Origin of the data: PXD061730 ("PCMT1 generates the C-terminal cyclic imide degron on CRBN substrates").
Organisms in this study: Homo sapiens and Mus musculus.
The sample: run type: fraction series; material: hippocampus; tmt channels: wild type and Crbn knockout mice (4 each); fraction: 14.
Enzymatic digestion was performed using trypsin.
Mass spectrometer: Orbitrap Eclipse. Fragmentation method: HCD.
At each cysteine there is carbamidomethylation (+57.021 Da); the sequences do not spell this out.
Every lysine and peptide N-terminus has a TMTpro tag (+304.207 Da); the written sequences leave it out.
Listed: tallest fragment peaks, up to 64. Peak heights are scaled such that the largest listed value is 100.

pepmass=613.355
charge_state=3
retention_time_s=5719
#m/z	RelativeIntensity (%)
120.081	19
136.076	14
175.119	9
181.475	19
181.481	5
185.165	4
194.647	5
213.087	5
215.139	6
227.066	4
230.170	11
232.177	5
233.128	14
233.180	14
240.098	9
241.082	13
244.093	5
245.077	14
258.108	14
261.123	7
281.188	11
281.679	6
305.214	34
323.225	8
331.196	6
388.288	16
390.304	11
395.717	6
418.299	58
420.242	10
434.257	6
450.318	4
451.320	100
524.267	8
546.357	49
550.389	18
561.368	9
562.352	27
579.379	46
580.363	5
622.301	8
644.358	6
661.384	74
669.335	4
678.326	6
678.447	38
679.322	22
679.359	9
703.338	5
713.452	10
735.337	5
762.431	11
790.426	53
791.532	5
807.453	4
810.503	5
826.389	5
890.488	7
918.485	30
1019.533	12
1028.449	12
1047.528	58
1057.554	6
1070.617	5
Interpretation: LQDEQEIVQK
Est. probability: 99%
PTMs: only the fixed ones
Molecular formula: C68[13C]14H138N16[15N]4O26
Theoretical neutral mass: 1837.0442 Da
Share of listed intensity explained: 66%
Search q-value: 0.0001
Observed mass: 1837.043 Da
Explained peaks: 227.066 is int. DE-H2O, 240.098 is int. EQ-H2O, 244.093 is int. QD, 245.077 is int. DE, 258.108 is int. EQ, 281.679 is y2-NH3^2+, 305.214 is cleaved tag, 390.304 is a1, 418.299 is b1, 451.320 is y1, 546.357 is b2, 561.368 is y2-H2O, 562.352 is y2-NH3, 579.379 is y2, 644.358 is b3-NH3, 661.384 is b3, 678.447 is y3, 762.431 is a4, 790.426 is b4, 791.532 is y4, 890.488 is a5, 918.485 is b5, 1019.533 is a6, 1047.528 is b6